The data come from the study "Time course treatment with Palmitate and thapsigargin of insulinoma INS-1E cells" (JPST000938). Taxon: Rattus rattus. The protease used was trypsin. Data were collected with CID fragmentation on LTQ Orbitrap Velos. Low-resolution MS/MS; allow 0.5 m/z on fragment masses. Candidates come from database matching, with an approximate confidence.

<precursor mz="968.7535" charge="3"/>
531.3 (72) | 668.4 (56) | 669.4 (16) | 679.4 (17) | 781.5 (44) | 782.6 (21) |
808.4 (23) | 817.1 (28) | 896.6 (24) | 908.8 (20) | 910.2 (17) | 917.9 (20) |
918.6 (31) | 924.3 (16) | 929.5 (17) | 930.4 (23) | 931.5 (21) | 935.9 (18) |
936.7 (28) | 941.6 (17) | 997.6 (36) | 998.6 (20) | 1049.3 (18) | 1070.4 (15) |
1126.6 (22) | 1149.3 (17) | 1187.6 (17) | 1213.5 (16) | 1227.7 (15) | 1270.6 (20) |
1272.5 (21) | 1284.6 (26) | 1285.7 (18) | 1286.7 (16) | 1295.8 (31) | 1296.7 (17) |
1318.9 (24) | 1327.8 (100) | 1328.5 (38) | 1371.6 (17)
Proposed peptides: {"LHNENAEM[Oxidation]DSDSSSSGTETDLHGSLRV": "98%"}
Modified residues: oxidation on M8 | Calculated mass: 2903.2475 Da | Order taken from the database: L1-H2, E4-N5, M8-D9, S10-D11, G23-V27
What each peak is:
y5: 531.3
y6: 668.4
y7: 781.5
y8: 896.6
y9: 997.6
y10: 1126.6
y11: 1227.7
y12: 1284.6
y13: 1371.6
y16(2+): 817.1
y18(2+): 917.9
y20(2+): 1049.3
y22(2+): 1149.3
y24(2+): 1270.6
y25(2+): 1327.8
b6: 679.4
b7: 808.4
b9: 1070.4
b11: 1272.5
b22(2+): 1187.6
y6 M+1: 669.4
y7 M+1: 782.6
y9 M+1: 998.6
y12 M+1: 1285.7